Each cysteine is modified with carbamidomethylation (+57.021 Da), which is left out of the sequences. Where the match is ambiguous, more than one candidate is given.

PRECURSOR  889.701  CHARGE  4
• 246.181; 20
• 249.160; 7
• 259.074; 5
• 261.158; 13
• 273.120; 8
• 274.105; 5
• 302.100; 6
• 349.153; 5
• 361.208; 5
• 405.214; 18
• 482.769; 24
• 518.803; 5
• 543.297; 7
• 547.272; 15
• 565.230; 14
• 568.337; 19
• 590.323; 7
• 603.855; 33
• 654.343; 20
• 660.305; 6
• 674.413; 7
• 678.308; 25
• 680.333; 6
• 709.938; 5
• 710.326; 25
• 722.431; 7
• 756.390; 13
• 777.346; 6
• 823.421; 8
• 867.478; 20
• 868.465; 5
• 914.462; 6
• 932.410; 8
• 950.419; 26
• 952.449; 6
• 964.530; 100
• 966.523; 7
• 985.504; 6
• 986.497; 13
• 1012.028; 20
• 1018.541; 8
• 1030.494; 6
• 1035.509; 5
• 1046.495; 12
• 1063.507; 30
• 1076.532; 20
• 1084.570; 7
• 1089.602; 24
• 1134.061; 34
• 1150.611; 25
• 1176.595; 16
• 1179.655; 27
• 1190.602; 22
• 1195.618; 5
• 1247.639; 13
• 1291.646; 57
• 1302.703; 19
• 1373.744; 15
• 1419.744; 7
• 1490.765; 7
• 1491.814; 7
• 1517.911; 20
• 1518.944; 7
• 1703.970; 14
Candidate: TDGYQISQGLLLDEGSQFLAKPELEIYADDVK 99%
Matched intensity: 46%
Order taken from the database: T1-G3, Y4-Q5, S7-G9, G15-L19, P22-L24, A28-D29, V31-K32
Assigned peaks: 246.181 y2, 261.158 internal-FL, 273.120 internal-SQG, 274.105 b3, 302.100 internal-DEG, 349.153 internal-GYQ, 361.208 y3, 405.214 internal-YQI, 547.272 y5, 565.230 b5, 660.305 b6-H2O, 678.308 b6, 710.326 y6, 823.421 y7, 932.410 b9-H2O, 950.419 b9, 952.449 y8, 1012.028 y18^2, 1035.509 a10, 1046.495 b10-NH3, 1063.507 b10, 1076.532 y19^2, 1134.061 y20^2, 1176.595 b11, 1190.602 y21^2, 1291.646 y11, 1419.744 y12, 1490.765 y13
Likely interfering peptide: TPALGDVPYAVQM[Oxidation]EPNLVVEFYAK, 3+, precursor 889.78. Ions: 654.343 b7, 756.390 y6, 914.462 b9, 985.504 b10, 1084.570 b11

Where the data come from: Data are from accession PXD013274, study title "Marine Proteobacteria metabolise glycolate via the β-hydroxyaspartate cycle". The sample originates from Paracoccus denitrificans PD1222. Recorded for this sample: strain: PD1222; material: cells; time: mid-exponential phase; extract: SDS lysate, tryptic peptides (SP3). Protease for the digest: trypsin. For these measurements the instrument was Q Exactive.